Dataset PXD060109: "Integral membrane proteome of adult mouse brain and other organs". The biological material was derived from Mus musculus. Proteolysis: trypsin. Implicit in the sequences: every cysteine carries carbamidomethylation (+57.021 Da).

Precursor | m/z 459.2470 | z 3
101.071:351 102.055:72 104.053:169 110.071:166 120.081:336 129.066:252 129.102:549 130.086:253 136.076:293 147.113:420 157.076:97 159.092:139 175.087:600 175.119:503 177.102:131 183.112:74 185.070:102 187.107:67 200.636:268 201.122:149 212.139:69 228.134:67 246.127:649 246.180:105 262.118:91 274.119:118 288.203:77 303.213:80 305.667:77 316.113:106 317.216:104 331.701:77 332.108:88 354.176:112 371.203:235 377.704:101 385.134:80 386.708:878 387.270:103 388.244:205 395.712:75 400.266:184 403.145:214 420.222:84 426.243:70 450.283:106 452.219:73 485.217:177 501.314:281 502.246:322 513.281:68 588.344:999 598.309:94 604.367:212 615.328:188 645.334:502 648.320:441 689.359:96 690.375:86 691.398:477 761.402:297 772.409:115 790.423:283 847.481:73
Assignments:
y1 +K 147.113
y2 +V 246.180
y3 +A 317.216
y6 +SDE 648.320
y7 +L 761.402
b3 +KQN 371.203
b4 +M 502.246
b5 +I 615.328
y1-H2O 129.102
y1-NH3 130.086
b2-H2O(2+) 120.081
b3-NH3 354.176
b3-H2O(2+) 177.102
b4-NH3 485.217
DEA internal 316.113
SDE internal 332.108
SDEA internal 403.145
imm(Q) 101.071
imm(E) 102.055
imm(M) 104.053
Best candidate: KQNMILSDEAVK (99%)
Chemical formula: C58H102N16O20S
Matched intensity: 34%
From protein: Transport and Golgi organization protein 1 homolog (Mia3, Q8BI84)
Location: 1280-1291
Taxon: Mus musculus
Observed mass: 1374.719 Da
Residues the ladder does not order: K1-N3, S7-E9